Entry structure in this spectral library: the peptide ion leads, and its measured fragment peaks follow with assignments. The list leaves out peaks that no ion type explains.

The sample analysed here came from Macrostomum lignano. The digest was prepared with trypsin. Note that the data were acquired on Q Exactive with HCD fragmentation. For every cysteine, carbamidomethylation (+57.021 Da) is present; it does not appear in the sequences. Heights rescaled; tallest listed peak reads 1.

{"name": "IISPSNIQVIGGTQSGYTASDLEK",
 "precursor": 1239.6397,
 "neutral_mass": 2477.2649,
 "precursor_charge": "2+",
 "peakList": [[129.103,0.217,"y1-H2O"],[130.087,0.144,"y1-NH3"],[147.113,0.235,"y1"],[199.181,0.473,"a2"],[227.176,0.339,"b2"],[228.134,0.218,"internal IGG"],[254.114,0.146,"internal SPS-H2O"],[258.145,0.256,"y2-H2O"],[272.124,0.147,"internal SPS"],[276.156,0.204,"y2"],[281.125,0.291,"internal PSN-H2O"],[299.135,1.000,"internal PSN"],[314.207,0.171,"b3"],[341.218,0.207,"internal IQV"],[356.192,0.154,"internal NIQ"],[386.167,0.408,"internal SPSN"],[389.239,0.309,"y3"],[412.219,0.884,"internal PSNI"],[504.269,0.167,"y4"],[540.279,0.570,"internal PSNIQ"],[591.298,0.563,"y5"],[594.325,0.161,"b6-H2O"],[595.308,0.270,"b6-NH3"],[612.335,0.367,"b6"],[639.347,0.428,"internal PSNIQV"],[662.336,0.402,"y6"],[708.393,0.152,"b7-NH3"],[725.420,0.244,"b7"],[763.384,0.562,"y7"],[935.516,0.127,"b9-NH3"],[952.553,0.163,"b9"],[983.471,0.267,"y9"],[1070.503,0.283,"y10"],[1413.649,0.482,"y14"],[1526.731,0.213,"y15"]]}
Certainty: very high

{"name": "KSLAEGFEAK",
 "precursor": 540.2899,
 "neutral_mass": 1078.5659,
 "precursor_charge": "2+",
 "peakList": [[101.108,0.061,"a1"],[102.055,0.076,"imm E"],[120.081,0.156,"imm F"],[129.103,1.000,"y1-H2O"],[130.087,0.144,"y1-NH3"],[147.113,0.254,"y1"],[198.124,0.050,"b2-H2O"],[199.108,0.036,"b2-NH3"],[200.140,0.076,"y2-H2O"],[201.123,0.084,"y2-NH3"],[216.134,0.038,"b2"],[218.150,0.307,"y2"],[258.108,0.067,"internal AEG"],[329.182,0.121,"y3-H2O"],[329.217,0.032,"b3"],[334.139,0.073,"internal EGF"],[347.191,0.054,"y3"],[463.182,0.052,"internal EGFE"],[494.261,0.037,"y4"],[529.300,0.036,"b5"],[551.283,0.123,"y5"],[680.324,0.090,"y6"],[733.388,0.038,"b7"],[751.364,0.178,"y7"],[864.448,0.151,"y8"],[951.478,0.236,"y9"]]}
Certainty: very high

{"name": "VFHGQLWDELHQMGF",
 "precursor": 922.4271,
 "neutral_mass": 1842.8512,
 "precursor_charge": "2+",
 "peakList": [[101.072,0.041,"imm Q"],[110.072,1.000,"imm H"],[120.081,0.235,"imm F"],[159.092,0.049,"imm W"],[166.087,0.042,"y1"],[186.088,0.026,"internal GQ"],[195.088,0.120,"internal HG"],[219.150,0.071,"a2"],[223.108,0.085,"y2"],[232.112,0.028,"internal QM-CO"],[245.077,0.025,"internal DE"],[251.150,0.033,"internal LH"],[260.107,0.034,"internal QM"],[266.125,0.138,"internal HQ"],[285.135,0.061,"internal FH"],[323.146,0.065,"internal HGQ"],[366.193,0.070,"b3-H2O"],[379.210,0.037,"internal LHQ"],[384.203,0.229,"b3"],[436.230,0.036,"internal HGQL"],[441.225,0.041,"b4"],[464.198,0.049,"y4-H2O"],[569.284,0.085,"b5"],[619.267,0.087,"y5"],[681.835,0.031,"b11²⁺"],[682.372,0.054,"b6"],[737.344,0.031,"b12-NH3²⁺"],[745.862,0.024,"b12²⁺"],[746.367,0.026,"b12²⁺ isotope"],[799.369,0.025,"y13²⁺"],[799.867,0.030,"y13²⁺ isotope"],[983.474,0.037,"b8"],[1112.517,0.041,"b9"],[1225.597,0.065,"b10"]]}
Certainty: high

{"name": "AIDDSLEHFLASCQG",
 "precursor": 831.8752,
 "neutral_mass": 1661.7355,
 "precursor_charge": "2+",
 "peakList": [[101.071,0.222,"imm Q"],[110.072,0.466,"imm H"],[120.081,0.794,"imm F"],[133.043,0.267,"imm C(cam)"],[157.134,1.000,"a2"],[185.129,0.229,"b2"],[186.088,0.502,"y2-H2O"],[187.071,0.458,"y2-NH3"],[204.099,0.320,"y2"],[300.155,0.100,"b3"],[347.102,0.234,"y3-NH3"],[364.127,0.136,"y3"],[376.130,0.085,"internal SCQ"],[881.399,0.116,"b8"],[1000.468,0.071,"a9"],[1028.467,0.201,"b9"],[1141.556,0.083,"b10"]]}
Certainty: very high